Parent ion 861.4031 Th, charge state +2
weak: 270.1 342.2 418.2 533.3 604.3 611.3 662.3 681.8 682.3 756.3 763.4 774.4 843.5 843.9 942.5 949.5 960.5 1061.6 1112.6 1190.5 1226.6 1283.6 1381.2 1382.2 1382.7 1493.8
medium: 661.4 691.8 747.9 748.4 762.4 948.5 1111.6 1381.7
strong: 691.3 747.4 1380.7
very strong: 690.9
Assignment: EVLPGDYWTGADAAEK [firm]
PTMs: none; Chemical formula: C77H112N18O27; Precursor error: -1.6 ppm; Share of listed intensity explained: 61%; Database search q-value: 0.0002; Protein: Inorganic pyrophosphatase (ppa, B7GTW6); Location: 135-150; Neutral mass: 1720.792 Da; Residues the ladder does not order: E1-V2, G5-D6, D12-K16
Ions assigned: 342.2 is b3, 533.3 is y5, 604.3 is y6, 661.4 is y7, 662.3 is y7 isotope, 690.9 is y13++, 747.4 is y14++, 762.4 is y8, 763.4 is y8 isotope, 774.4 is b7, 942.5 is b8-H2O, 948.5 is y9, 949.5 is y9 isotope, 960.5 is b8, 1061.6 is b9, 1111.6 is y10, 1112.6 is y10 isotope, 1283.6 is y12, 1380.7 is y13

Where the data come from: Species in the dataset: Bifidobacterium longum subsp. infantis and Bifidobacterium longum subsp. infantis ATCC 15697 = JCM 1222 = DSM 20088. Sample details: strain: ATCC 15697 (UMA 272); material: cells; medium: modified MRS with L-cysteine 0.03% only; time: mid-exponential phase. Proteolysis: trypsin. Data acquired on Orbitrap Fusion. Low-resolution MS/MS; allow 0.5 m/z on fragment masses.